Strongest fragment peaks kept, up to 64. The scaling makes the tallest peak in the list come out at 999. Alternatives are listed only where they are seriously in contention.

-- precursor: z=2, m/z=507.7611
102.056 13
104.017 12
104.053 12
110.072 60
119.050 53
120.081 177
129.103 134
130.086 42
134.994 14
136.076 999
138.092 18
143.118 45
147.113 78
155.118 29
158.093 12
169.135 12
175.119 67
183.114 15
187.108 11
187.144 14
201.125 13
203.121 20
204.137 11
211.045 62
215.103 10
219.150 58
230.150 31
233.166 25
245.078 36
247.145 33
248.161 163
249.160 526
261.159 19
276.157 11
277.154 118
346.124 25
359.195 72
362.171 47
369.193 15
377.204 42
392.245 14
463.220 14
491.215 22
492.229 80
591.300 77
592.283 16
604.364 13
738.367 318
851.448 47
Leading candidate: YLFVDETK
Certainty: 99%
PTMs: none; Elemental formula: C48H71N9O15; Mass error: +0.7 ppm; Backbone bonds with an ion: 7 of 7; Protein's organism: Bacillus subtilis; Measured neutral mass: 1013.508 Da; Order taken from the database: none
Annotation: 147.113 -> y1+; 248.161 -> y2+; 377.204 -> y3+; 492.229 -> y4+; 591.300 -> y5+; 738.367 -> y6+; 851.448 -> y7+; 277.154 -> b2+; 129.103 -> y1-H2O+; 130.086 -> y1-NH3+; 230.150 -> y2-H2O+; 359.195 -> y3-H2O+; 249.160 -> a2+; 187.108 -> VD-CO internal; 215.103 -> VD internal; 219.150 -> FV-CO internal; 233.166 -> LF-CO internal; 245.078 -> DE internal; 247.145 -> FV internal; 261.159 -> LF internal; 346.124 -> DET internal; 362.171 -> FVD internal; 491.215 -> FVDE internal; 102.056 -> immonium E; 120.081 -> immonium F; 136.076 -> immonium Y

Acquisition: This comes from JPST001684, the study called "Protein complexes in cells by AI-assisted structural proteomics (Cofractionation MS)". Sample: Bacillus subtilis subsp. subtilis str. 168. Recorded for this sample: strain: 168. enzyme=trypsin. Measured on Q Exactive.